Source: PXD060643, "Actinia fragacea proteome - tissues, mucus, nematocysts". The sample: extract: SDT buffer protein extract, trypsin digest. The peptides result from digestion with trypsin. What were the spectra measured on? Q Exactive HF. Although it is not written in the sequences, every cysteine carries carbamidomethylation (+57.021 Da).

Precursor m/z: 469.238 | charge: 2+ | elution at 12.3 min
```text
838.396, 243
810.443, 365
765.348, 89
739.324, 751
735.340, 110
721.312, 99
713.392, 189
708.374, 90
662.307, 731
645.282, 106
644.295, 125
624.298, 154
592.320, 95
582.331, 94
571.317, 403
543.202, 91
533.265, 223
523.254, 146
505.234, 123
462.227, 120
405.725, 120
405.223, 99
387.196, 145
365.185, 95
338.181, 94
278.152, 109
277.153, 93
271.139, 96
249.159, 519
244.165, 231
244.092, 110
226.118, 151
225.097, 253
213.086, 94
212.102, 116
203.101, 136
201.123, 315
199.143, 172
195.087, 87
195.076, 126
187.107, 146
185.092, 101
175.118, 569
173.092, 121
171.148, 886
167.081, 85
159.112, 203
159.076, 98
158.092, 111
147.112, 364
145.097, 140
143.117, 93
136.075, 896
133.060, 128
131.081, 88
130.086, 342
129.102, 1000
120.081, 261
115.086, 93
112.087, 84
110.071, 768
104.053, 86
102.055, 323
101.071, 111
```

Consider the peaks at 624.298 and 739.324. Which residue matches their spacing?
The gap equals 115.026 and corresponds to aspartate (D), which has a residue mass of 115.027.

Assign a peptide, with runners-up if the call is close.
#1 VVDTTGSMK (firm)

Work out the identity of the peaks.
Imm-M	104.053
y1-H2O	129.102
y1-NH3	130.086
y1	147.112
a2	171.148
b2	199.143
y2	278.152
y3	365.185
y5	523.254
y6	624.298
y7-H2O	721.312
y7	739.324
y8	838.396